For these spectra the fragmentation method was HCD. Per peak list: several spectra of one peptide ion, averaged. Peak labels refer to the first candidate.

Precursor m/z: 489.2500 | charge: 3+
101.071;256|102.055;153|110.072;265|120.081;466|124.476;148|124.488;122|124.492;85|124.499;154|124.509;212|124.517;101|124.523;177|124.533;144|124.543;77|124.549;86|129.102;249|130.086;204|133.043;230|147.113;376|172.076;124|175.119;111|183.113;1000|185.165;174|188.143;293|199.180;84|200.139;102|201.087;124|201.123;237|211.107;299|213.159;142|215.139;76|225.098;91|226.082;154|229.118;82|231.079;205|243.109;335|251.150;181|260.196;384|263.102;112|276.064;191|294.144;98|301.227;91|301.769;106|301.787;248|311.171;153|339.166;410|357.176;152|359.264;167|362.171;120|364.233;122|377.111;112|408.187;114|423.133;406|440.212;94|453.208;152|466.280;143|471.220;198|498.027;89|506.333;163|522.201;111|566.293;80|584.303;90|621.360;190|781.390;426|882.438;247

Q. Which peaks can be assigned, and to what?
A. {"101.07": "imm. Q", "102.06": "a1", "120.08": "imm. F", "129.10": "y1-18", "130.09": "y1-17", "133.04": "imm. C(cam)", "147.11": "y1", "201.12": "a2", "211.11": "b2-18", "229.12": "b2", "260.20": "y2", "339.17": "b3-18", "357.18": "b3", "359.26": "y3", "362.17": "int. DFV", "377.11": "int. TC(+57.02)D", "423.13": "int. C(+57.02)DF", "453.21": "b4-18", "471.22": "b4", "506.33": "y4", "522.20": "int. C(+57.02)DFV", "566.29": "b5-18", "584.30": "b5", "621.36": "y5", "781.39": "y6", "882.44": "y7"}

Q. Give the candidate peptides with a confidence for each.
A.
1. EVQNITC(+57.02)DFVLK (confidence 99%)

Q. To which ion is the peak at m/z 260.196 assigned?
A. That's y2 at m/z 260.196, in other words the last 2 residues (LK), charge 1+.

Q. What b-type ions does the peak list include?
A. b2, b3, b4 and b5.

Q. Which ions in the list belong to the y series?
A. y1, y2, y3, y4, y5, y6 and y7.